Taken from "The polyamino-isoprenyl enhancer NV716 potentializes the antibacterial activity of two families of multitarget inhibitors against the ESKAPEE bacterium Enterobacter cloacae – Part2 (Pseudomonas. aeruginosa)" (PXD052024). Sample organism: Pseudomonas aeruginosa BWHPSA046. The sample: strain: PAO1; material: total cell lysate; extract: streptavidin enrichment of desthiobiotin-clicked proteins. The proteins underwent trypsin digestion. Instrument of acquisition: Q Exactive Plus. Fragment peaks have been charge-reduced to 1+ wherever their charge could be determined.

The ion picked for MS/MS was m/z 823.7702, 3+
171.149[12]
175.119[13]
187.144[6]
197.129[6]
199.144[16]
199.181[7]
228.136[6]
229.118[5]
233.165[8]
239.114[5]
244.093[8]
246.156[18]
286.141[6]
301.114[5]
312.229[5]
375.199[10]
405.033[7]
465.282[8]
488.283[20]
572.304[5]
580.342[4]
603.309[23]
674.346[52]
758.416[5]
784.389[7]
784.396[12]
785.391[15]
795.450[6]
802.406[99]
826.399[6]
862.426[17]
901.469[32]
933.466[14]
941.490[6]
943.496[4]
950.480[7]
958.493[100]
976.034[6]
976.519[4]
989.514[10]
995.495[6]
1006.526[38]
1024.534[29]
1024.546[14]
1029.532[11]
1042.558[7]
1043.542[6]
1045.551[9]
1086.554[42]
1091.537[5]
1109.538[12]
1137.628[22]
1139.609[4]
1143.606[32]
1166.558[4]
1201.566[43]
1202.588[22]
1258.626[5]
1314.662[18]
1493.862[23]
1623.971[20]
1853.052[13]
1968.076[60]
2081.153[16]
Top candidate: VVINK(+43.01)ENTTIIDGAGVQADIEAR 0.90
Mods: carbamylation on K5; Molecular formula: C104H177N31O38; Precursor error: +0.7 ppm; Share of listed intensity explained: 53%; Protein match: Chaperonin GroEL (groEL, P30718); Position in protein: 323-345; Taxon: Pseudomonas aeruginosa; Measured neutral mass: 2468.289 Da; Residues the ladder does not order: N4-T9, I11-D12
Peak labels: 171.149 -> a2, 175.119 -> y1, 199.144 -> b2, 228.136 -> internal IN, 229.118 -> internal ID, 244.093 -> internal EN, 246.156 -> y2, 286.141 -> internal IDG, 301.114 -> internal DGAG, 312.229 -> b3, 375.199 -> y3, 488.283 -> y4, 580.342 -> b5-NH3, 603.309 -> y5, 674.346 -> y6, 784.396 -> y7-H2O, 802.406 -> y7, 901.469 -> y8, 958.493 -> y9, 1024.546 -> b9-H2O, 1029.532 -> y10, 1042.558 -> b9, 1086.554 -> y11, 1137.628 -> b10-H2O, 1314.662 -> y13